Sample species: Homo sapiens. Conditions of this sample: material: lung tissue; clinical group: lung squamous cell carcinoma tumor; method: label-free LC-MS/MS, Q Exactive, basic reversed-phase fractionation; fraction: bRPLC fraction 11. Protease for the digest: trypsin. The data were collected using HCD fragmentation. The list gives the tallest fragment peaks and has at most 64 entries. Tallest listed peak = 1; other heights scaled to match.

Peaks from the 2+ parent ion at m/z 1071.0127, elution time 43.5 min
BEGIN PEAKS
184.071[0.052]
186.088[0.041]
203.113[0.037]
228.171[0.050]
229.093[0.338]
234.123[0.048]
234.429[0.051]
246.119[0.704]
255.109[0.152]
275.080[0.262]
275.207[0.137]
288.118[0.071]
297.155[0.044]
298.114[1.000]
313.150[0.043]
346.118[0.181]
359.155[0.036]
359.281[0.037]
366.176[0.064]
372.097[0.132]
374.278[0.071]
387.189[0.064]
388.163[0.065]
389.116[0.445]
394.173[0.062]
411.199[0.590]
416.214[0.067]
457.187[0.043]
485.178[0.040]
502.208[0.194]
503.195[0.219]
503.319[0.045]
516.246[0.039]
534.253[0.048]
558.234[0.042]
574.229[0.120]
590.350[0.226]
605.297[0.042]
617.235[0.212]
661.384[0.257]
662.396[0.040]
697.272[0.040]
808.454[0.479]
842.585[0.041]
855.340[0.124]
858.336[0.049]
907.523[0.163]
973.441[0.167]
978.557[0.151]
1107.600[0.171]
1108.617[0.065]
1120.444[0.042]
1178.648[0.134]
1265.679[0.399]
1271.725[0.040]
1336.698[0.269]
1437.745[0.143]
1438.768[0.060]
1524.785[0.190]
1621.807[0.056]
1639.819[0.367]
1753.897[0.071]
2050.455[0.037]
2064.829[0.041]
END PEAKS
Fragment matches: 228.17 internal VK, 229.09 b2, 275.08 internal NC[Carbamidomethyl], 275.21 y2, 288.12 internal SAE, 359.16 internal ASAE, 372.10 b3-NH3, 374.28 y3, 387.19 internal ASEV, 388.16 internal NC[Carbamidomethyl]I, 389.12 b3, 485.18 b4-NH3, 502.21 b4, 503.32 y4, 590.35 y5, 617.24 b5, 661.38 y6, 808.45 y7, 858.34 b8-H2O, 907.52 y8, 978.56 y9, 1107.60 y10, 1178.65 y11, 1265.68 y12, 1336.70 y13, 1437.75 y14, 1524.79 y15, 1621.81 y16-H2O, 1639.82 y16
First choice: [Carbamyl]-ANC[Carbamidomethyl]IDSTASAEAVFASEVKK, 99%
Formula: C89H145N25O34S; Theoretical neutral mass: 2140.0106 Da; Mass error: +0.1 ppm; Matched intensity: 54%; Protein match: rRNA 2'-O-methyltransferase fibrillarin (FBL, P22087); Location: 266-285; Organism: Homo sapiens; Observed mass: 2140.011 Da; Residues whose order the peaks leave open: A1-N2